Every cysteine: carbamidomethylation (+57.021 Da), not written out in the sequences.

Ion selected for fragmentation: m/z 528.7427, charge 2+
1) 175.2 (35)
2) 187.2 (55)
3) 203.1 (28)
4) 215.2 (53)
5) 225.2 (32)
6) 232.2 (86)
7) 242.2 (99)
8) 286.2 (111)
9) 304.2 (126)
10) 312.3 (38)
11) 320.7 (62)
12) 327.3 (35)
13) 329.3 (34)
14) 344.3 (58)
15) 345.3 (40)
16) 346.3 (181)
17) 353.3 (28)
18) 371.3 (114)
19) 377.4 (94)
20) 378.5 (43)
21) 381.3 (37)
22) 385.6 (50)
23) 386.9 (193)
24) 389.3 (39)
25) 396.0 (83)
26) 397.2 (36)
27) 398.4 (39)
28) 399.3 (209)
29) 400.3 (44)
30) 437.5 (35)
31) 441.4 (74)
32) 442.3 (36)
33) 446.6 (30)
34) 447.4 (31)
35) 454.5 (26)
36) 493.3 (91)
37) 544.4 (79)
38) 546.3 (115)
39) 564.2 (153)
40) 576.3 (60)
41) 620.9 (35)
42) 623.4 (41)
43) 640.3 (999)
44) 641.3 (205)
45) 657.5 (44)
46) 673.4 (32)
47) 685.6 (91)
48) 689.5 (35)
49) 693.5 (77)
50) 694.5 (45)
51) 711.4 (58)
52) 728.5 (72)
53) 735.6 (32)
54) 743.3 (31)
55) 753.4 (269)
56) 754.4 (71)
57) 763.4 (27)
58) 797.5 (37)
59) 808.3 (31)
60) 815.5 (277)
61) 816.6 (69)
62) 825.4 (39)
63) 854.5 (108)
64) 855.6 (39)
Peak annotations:
  232.2 y2+ +GR
  346.3 y3+ +N
  493.3 y4+ +F
  640.3 y5+ +M(+15.99)
  753.4 y6+ +L
  377.4 y6++
  854.5 y7+ +T
  203.1 b2+ +SD
  304.2 b3+ +T
  564.2 b5+ +LM(+15.99)
  711.4 b6+ +F
  825.4 b7+ +N
  215.2 y2-NH3+
  623.4 y5-NH3+
  286.2 b3-H2O+
  399.3 b4-H2O+
  546.3 b5-H2O+
  808.3 b7-NH3+
  389.3 a4+
  400.3 b4-H2O+ 13C
  641.3 y5+ 13C
  754.4 y6+ 13C
  855.6 y7+ 13C
Top candidate: SDTLM(+15.99)FNGR, 0.99
Molecular formula: C43H69N13O16S; Mass error: +0.2 ppm; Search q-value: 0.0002; Protein's organism: Bdellovibrio bacteriovorus; Observed mass: 1055.471 Da; Order not fixed by the main ion series: S1-D2, G8-R9

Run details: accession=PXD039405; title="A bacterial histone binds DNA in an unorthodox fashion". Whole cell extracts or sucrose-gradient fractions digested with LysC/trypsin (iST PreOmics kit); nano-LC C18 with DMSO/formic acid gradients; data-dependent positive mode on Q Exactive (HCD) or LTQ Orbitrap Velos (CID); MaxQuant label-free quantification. Protein cleavage by trypsin. Fragmented using CID. Fragment m/z values are accurate only to about 0.5.